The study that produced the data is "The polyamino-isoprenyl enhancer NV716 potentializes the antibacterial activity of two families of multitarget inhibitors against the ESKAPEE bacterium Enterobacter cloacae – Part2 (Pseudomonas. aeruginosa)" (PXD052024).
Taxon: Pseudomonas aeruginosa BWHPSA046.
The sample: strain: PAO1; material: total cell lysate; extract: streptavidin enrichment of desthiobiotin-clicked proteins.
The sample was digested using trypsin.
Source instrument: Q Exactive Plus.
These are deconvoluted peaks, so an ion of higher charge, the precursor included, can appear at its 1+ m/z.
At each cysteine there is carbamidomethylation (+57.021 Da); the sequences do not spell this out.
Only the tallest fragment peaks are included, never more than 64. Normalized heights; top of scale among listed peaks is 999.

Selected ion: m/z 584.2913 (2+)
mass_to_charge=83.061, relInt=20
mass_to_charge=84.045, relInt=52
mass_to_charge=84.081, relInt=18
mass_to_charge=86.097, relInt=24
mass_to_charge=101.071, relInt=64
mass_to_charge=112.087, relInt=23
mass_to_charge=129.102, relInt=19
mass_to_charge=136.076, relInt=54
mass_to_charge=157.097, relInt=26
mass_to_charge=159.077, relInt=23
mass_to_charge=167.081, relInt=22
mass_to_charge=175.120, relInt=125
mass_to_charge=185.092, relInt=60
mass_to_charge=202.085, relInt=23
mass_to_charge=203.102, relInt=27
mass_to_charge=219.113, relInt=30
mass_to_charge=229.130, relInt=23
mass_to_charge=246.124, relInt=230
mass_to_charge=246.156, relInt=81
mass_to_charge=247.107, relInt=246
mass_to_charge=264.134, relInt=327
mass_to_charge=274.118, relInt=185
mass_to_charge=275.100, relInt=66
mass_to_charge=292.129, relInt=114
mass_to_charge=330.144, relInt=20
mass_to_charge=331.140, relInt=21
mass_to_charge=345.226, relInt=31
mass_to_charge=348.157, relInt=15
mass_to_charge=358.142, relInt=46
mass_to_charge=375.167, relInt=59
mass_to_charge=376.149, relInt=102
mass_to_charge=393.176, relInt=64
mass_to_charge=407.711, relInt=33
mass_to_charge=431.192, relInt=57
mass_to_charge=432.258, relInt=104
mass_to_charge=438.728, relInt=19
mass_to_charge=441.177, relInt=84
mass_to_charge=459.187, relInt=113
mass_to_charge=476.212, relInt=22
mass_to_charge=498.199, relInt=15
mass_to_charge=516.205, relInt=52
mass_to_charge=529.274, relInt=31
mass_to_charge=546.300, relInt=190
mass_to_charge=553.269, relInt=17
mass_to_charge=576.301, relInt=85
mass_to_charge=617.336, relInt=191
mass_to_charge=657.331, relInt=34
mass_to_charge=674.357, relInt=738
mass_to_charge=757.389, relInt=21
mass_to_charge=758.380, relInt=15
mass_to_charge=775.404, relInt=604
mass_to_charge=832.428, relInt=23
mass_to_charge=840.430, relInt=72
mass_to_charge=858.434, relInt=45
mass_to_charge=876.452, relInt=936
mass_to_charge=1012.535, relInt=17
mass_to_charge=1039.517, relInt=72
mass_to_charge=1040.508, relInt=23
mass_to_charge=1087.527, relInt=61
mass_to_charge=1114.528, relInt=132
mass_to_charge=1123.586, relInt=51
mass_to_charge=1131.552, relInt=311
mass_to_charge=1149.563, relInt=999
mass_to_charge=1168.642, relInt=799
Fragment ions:
mz,ion
175.120,y1
246.156,y2
345.226,y3
432.258,y4
546.300,y5
617.336,y6
674.357,y7
775.404,y8
876.452,y9
438.728,y9^2
1039.517,y10
292.129,b2
393.176,b3
229.130,y2-NH3
529.274,y5-NH3
657.331,y7-NH3
757.389,y8-H2O
758.380,y8-NH3
858.434,y9-H2O
274.118,b2-H2O
275.100,b2-NH3
375.167,b3-H2O
376.149,b3-NH3
476.212,b4-H2O
101.071,a1
264.134,a2
159.077,int(TG)
185.092,int(TT-H2O)
203.102,int(TT)
84.045,immonium Q-NH3
112.087,immonium R-NH3
136.076,immonium Y
Rank 1: QYTTGANSVAR
Match probability: 99%
Next best: none
Calculated mass: 1166.5680 Da; Share of listed intensity explained: 55%; Bond coverage: 10 of 10; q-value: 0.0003; Taxon: Pseudomonas aeruginosa; Neutral mass: 1166.568 Da; Stretches of unproven order: none